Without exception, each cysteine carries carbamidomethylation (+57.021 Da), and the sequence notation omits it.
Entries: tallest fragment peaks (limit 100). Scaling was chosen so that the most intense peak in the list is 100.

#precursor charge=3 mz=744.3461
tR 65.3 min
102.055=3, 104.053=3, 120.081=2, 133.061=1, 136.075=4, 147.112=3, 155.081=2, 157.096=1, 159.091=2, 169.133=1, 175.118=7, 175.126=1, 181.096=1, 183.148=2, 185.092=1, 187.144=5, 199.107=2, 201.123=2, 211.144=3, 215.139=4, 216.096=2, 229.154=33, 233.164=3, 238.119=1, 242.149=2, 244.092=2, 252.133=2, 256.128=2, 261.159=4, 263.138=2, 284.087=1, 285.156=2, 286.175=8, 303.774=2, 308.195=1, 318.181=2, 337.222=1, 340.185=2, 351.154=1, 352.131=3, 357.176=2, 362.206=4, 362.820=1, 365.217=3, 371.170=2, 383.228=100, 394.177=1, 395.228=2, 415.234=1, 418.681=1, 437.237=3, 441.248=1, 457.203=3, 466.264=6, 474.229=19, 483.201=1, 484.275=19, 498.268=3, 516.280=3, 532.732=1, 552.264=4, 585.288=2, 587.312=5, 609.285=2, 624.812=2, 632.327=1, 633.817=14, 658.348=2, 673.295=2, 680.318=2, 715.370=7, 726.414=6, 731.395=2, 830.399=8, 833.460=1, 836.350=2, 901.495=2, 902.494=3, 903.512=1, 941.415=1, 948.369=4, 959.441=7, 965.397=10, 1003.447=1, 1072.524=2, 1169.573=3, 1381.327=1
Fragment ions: -
ID: unidentified
Neutral mass: 2230.016 Da

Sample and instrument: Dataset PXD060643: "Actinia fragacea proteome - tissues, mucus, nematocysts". Organism(s): Actinia fragacea. Sample conditions: material: nematocysts; extract: SDT buffer protein extract, trypsin digest. Digestion of the proteins employed trypsin. Mass spectrometer used: Q Exactive HF.